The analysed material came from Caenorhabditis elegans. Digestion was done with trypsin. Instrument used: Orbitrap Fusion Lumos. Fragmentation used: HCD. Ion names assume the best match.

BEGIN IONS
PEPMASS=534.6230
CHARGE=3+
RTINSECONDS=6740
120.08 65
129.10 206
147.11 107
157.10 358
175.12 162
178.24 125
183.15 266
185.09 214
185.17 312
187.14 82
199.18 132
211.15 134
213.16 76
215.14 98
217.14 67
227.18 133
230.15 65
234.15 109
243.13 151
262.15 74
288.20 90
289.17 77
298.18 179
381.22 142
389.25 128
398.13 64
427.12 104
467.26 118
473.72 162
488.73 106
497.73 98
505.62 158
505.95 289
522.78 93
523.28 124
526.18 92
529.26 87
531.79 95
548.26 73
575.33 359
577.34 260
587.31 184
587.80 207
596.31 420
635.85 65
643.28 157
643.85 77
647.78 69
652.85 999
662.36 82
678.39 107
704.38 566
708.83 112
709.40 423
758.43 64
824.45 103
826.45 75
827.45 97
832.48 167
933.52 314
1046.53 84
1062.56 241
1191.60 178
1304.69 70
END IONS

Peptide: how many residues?
The peptide is 13 residues long.

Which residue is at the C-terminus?
Residue: arginine (R).

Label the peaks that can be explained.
[(175.12, "y1 +R"), (288.20, "y2 +L"), (389.25, "y3 +T"), (575.33, "y4 +W"), (704.38, "y5 +E"), (832.48, "y6 +K"), (933.52, "y7 +T"), (467.26, "y7(2+)"), (1062.56, "y8 +E"), (531.79, "y8(2+)"), (1191.60, "y9 +E"), (596.31, "y9(2+)"), (1304.69, "y10 +L"), (652.85, "y10(2+)"), (709.40, "y11(2+) +I"), (505.62, "y12(3+) +P"), (185.09, "b2 +SP"), (298.18, "b3 +I"), (522.78, "y8-H2O(2+)"), (587.31, "y9-H2O(2+)"), (643.85, "y10-H2O(2+)"), (157.10, "a2"), (183.15, "PI-CO internal"), (187.14, "TL-CO internal"), (199.18, "IL-CO internal"), (211.15, "PI internal"), (215.14, "TL internal"), (227.18, "IL internal"), (230.15, "TK internal"), (243.13, "LE internal"), (505.95, "y12(3+) M+1")]

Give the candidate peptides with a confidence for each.
#1 SPILEETKEWTLR 99%